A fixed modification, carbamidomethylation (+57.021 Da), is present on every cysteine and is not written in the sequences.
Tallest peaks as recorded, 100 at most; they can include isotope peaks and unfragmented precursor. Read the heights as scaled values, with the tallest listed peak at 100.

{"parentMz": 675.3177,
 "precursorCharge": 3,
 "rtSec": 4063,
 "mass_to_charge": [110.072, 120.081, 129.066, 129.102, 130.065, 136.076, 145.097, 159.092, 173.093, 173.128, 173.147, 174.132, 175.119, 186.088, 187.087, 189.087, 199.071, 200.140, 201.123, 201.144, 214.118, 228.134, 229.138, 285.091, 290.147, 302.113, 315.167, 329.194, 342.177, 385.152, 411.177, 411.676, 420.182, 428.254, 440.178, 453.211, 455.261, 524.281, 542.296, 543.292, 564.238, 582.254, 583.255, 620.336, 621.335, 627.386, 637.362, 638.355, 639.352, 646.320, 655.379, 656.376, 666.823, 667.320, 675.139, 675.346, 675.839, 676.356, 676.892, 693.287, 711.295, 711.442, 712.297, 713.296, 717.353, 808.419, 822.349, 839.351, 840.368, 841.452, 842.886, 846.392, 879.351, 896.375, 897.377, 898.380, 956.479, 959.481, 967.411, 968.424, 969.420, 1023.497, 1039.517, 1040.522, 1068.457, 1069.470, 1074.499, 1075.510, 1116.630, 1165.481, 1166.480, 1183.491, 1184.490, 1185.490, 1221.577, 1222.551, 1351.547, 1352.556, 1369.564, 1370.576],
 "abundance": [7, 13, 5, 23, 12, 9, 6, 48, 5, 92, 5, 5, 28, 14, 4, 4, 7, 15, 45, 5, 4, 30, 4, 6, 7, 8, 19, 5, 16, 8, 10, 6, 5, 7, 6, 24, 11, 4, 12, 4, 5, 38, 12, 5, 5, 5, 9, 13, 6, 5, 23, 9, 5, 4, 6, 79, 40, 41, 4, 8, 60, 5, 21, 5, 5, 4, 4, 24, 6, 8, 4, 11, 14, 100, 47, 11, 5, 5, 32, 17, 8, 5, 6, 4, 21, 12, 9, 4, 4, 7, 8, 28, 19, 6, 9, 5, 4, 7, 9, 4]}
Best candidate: TVNLNLWDTAGQEEYDR [99%]
Chemical formula: C87H130N24O32 | Theoretical neutral mass: 2022.9283 Da | Mass error: +1.5 ppm | Bonds covered: 15 of 16 | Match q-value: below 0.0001 | Species: Mus musculus | Order not shown by the fragments: T1-V2
Peak assignments:
- internal AG, 129.066
- imm Y, 136.076
- internal TA-CO, 145.097
- imm W, 159.092
- internal TA, 173.093
- a2+, 173.128
- a2+ isotope, 174.132
- y1+, 175.119
- internal GQ, 186.088
- internal NL-CO, 200.140
- b2+, 201.123
- internal NL-CO isotope, 201.144
- internal VN, 214.118
- internal NL, 228.134
- internal NL isotope, 229.138
- y2+, 290.147
- internal WD, 302.113
- b3+, 315.167
- internal NLN, 342.177
- y6-H2O++, 411.177
- y6-H2O++ isotope, 411.676
- y6++, 420.182
- b4+, 428.254
- y7-NH3++, 440.178
- y3+, 453.211
- internal NLNL, 455.261
- b5-H2O+, 524.281
- b5+, 542.296
- y4-H2O+, 564.238
- y4+, 582.254
- y4+ isotope, 583.255
- a6+, 627.386
- b6-H2O+, 637.362
- b6-NH3+, 638.355
- b6+, 655.379
- b6+ isotope, 656.376
- y5-H2O+, 693.287
- y5+, 711.295
- y5+ isotope, 712.297
- y5+ 2nd isotope, 713.296
- y6+, 839.351
- b7+, 841.452
- y14-H2O++, 846.392
- y7-NH3+, 879.351
- y7+, 896.375
- y7+ isotope, 897.377
- y7+ 2nd isotope, 898.380
- b8+, 956.479
- y8+, 967.411
- b9-H2O+, 1039.517
- b9-H2O+ isotope, 1040.522
- y9+, 1068.457
- y9+ isotope, 1069.470
- y10-H2O+, 1165.481
- y10-NH3+, 1166.480
- y10+, 1183.491
- y10+ isotope, 1184.490
- y10+ 2nd isotope, 1185.490
- y11-H2O+, 1351.547
- y11-NH3+, 1352.556
- y11+, 1369.564
- y11+ isotope, 1370.576

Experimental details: Sample: Mus musculus. Sample details: material: primary myoblasts; genotype: floxed control (Tnf flox); time: 2 days differentiation; extract: cytoplasmic protein fraction. The digesting enzyme was trypsin. Fragmentation: HCD; instrument: Orbitrap Exploris 480.